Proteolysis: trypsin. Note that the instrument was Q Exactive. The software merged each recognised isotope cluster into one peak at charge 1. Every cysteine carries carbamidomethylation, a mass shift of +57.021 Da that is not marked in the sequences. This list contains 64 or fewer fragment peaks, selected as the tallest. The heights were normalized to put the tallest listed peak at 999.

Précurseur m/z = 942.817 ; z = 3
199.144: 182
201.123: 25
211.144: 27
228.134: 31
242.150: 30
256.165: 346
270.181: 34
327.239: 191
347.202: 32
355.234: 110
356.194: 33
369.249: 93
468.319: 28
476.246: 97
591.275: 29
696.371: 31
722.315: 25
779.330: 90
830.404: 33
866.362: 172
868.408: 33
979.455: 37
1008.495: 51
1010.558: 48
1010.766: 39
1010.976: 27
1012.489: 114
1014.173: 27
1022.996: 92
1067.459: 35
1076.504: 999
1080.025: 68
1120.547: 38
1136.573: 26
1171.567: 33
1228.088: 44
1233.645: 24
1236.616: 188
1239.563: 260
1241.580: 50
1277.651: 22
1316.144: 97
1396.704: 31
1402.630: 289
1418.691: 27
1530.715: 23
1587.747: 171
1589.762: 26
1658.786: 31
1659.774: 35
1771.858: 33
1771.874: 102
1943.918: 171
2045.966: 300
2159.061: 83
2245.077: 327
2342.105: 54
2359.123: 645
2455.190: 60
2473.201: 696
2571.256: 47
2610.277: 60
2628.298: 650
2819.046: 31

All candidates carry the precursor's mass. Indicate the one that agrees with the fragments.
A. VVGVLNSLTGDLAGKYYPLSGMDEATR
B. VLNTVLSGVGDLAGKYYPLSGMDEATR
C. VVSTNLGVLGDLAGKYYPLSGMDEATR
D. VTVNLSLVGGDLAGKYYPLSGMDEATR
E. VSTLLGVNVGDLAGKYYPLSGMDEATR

Choice A, VVGVLNSLTGDLAGKYYPLSGMDEATR.

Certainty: high
Explained peaks:
ion	m/z
y10	1076.504
y25	2628.298
y22	2359.123
b3	256.165
y21	2245.077
y12	1402.630
y11	1239.563
a4	327.239
y23^2+	1236.616
b2	199.144
y8	866.362
y14	1587.747
y18	1943.918
b4	355.234
y16	1771.874
y4	476.246
VGVL internal	369.249
y19^2+	1022.996
y7	779.330
y25-H2O	2610.277
y23-NH3	2455.190
y22-NH3	2342.105
y24	2571.256
y23-NH3^2+	1228.088
y9	979.455
GVL internal	270.181
y3	347.202
y15	1658.786
LN internal	228.134
LAG internal	242.150
y5	591.275
b5	468.319
PL internal	211.144
SL internal	201.123
y6	722.315
y13	1530.715